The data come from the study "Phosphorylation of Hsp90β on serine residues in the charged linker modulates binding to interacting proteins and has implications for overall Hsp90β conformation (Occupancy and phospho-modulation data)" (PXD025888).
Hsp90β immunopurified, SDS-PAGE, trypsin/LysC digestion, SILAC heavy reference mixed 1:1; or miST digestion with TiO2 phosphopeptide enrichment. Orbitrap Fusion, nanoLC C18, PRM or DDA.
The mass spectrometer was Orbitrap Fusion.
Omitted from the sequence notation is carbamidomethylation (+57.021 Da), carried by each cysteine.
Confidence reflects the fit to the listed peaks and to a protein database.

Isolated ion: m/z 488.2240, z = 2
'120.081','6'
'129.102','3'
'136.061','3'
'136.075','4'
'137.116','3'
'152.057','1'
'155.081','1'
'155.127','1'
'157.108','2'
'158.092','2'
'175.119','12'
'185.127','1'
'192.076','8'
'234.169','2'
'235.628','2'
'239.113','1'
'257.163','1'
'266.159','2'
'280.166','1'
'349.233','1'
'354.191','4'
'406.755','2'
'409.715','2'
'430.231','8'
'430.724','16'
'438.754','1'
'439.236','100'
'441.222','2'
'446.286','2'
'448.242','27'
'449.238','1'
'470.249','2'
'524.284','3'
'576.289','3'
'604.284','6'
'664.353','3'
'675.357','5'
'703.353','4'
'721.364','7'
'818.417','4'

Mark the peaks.
175.119 (y1), 524.284 (y4), 157.108 (y1-H2O), 158.092 (y1-NH3), 664.353 (y6-H3PO4), 721.364 (y7-H3PO4), 354.191 (b4-H3PO4), 441.222 (b5-H3PO4), 604.284 (b6-H3PO4), 703.353 (b7-H3PO4), 257.163 (a3), 439.236 (precursor-H3PO4++), 136.075 (Y immonium)

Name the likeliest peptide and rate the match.
RGAS[Phospho]SYVR - 95%

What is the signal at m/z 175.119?
You are looking at y1 at m/z 175.119, which corresponds to the last residue (R), charge 1+.

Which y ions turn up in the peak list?
y1 and y4.

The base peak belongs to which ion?
For m/z 439.236, the assignment is precursor-H3PO4++: the whole peptide after loss of phosphoric acid.